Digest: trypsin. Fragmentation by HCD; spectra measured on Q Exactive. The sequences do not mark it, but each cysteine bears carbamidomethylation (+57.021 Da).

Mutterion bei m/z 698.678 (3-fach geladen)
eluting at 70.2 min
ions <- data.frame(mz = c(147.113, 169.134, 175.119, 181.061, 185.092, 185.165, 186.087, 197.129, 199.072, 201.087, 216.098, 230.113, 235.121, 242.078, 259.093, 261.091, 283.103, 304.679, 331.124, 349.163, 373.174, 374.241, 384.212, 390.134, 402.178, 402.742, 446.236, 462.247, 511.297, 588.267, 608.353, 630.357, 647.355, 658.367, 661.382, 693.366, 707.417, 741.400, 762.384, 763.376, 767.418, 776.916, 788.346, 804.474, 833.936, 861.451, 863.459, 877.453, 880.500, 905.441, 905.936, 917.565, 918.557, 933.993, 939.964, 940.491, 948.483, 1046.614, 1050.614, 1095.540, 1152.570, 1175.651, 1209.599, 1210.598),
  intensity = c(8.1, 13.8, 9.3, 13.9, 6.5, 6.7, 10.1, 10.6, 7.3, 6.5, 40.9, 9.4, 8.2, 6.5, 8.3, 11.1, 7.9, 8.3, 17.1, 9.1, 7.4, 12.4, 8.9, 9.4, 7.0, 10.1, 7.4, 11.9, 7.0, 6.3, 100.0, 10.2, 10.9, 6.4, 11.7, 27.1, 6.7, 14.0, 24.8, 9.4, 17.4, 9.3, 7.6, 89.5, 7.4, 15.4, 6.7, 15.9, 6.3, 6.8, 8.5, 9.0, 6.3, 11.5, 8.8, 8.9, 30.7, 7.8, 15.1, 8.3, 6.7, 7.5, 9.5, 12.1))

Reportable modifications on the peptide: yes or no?
None to report.

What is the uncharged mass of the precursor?
It is 2093.012 Da, since (m/z − 1.00728) × 3 gives that value.

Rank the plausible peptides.
SQDSGIAEMEELPVPHNIK, 0.99

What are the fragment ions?
y5 608.353
y7 804.474
b2 216.098
b3 331.124
internal PV-28 169.134
y3 374.241
internal PHNI 462.247
internal EM 261.091
internal PV 197.129
y7^2+ 402.742
internal EME 390.134
internal PHN 349.163
y8 917.565
y17^2+ 939.964
y5^2+ 304.679
internal EE 259.093
internal PH 235.121
y1 147.113
y9 1046.614
b8 788.346
y10 1175.651
internal DSGI 373.174
b2-17 199.072
y4 511.297
y6 707.417
internal AE 201.087
internal PVPHNI 658.367
b6 588.267
Probably co-isolated: QTISNACGTIGLIHAIANNK/3 at m/z 699.37, with b2 230.113, y4 446.236, y6 630.357, y7 767.418, y8 880.500, y10 1050.614